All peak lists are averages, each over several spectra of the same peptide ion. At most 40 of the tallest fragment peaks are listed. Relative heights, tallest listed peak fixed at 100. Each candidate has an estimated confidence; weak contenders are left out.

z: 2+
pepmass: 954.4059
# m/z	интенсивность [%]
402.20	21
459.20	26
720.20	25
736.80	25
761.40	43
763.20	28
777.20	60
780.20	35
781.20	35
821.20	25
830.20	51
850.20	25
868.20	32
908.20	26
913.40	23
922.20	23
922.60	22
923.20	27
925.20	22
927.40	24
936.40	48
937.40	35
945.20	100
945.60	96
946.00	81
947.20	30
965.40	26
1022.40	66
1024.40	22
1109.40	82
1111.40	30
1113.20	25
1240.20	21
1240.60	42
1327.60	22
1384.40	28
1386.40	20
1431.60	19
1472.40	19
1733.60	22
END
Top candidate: TFTSSGSMSGGMGGGM(ox)GGGIR, probability 0.80; alternatively TFTSSGSMSGGM(ox)GGGMGGGIR, probability 0.20
The site of the modification is ambiguous.
Peaks accounted for (first sequence): precursor-H2O²⁺ = 945.20; y13 = 1109.40; y12 = 1022.40; y9 = 777.20; y19²⁺ = 830.20; y14 = 1240.60; b8-H2O = 781.20; y18²⁺ = 780.20; b9-H2O = 868.20; y16 = 1384.40; y11 = 965.40; y5 = 459.20; y10 = 908.20; b12-H2O = 1113.20; y8 = 720.20; y17²⁺ = 736.80; y15 = 1327.60; b10-H2O = 925.20; b20 = 1733.60; y4 = 402.20; b16-H2O = 1431.60

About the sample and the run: The biological material was derived from Danio rerio. Fragmentation | CID. Fragment m/z values are accurate only to about 0.5.